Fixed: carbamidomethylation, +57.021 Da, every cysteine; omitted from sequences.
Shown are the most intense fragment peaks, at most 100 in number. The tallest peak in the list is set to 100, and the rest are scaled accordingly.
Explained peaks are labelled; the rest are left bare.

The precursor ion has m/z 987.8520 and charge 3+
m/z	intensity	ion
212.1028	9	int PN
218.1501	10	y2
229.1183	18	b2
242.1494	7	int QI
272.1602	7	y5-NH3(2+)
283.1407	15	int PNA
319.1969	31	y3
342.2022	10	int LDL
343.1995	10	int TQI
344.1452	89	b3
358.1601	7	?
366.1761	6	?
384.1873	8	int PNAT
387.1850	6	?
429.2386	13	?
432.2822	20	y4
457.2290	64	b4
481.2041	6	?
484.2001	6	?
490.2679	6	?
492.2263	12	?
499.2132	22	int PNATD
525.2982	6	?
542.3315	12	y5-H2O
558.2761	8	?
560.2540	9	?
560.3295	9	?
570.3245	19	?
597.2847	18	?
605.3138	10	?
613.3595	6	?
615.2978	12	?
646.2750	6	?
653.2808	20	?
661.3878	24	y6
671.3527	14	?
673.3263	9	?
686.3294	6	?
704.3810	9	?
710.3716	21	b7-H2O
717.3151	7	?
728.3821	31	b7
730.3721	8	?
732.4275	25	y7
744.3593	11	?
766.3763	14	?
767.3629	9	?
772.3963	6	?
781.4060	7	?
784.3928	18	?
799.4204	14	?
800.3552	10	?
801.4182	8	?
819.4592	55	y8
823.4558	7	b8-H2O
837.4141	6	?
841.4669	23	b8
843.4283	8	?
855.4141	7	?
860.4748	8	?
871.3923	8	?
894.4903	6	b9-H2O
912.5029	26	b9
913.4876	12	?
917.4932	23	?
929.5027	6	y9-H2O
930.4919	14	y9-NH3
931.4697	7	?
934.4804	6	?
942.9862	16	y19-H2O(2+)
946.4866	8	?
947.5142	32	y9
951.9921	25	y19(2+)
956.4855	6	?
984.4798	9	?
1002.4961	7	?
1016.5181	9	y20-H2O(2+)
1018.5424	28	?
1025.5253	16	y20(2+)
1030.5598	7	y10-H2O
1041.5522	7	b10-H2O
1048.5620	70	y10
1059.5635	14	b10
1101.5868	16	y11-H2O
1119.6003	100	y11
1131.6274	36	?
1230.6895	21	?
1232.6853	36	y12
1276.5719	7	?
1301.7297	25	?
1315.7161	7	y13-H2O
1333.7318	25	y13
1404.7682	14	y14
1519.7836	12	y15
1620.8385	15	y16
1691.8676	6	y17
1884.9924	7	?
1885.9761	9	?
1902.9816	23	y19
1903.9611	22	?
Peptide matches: {"DLDLITGIAFPNATDATIATQSATQITAK": "99%"}
Modifications: none; Calculated mass: 2960.5342 Da; Bonds covered: 22 of 28; Taxon: Segatella baroniae; Order not shown by the fragments: D1-L2, I5-G7, P11-N12, T24-Q25, A28-K29

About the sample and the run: Organism of origin: Segatella baroniae B14. Conditions of this sample: strain: B14; material: cells; medium: M2-B. The peptides come from proteins digested with trypsin. The peptide ions were fragmented by HCD; the mass spectrometer was Q Exactive HF.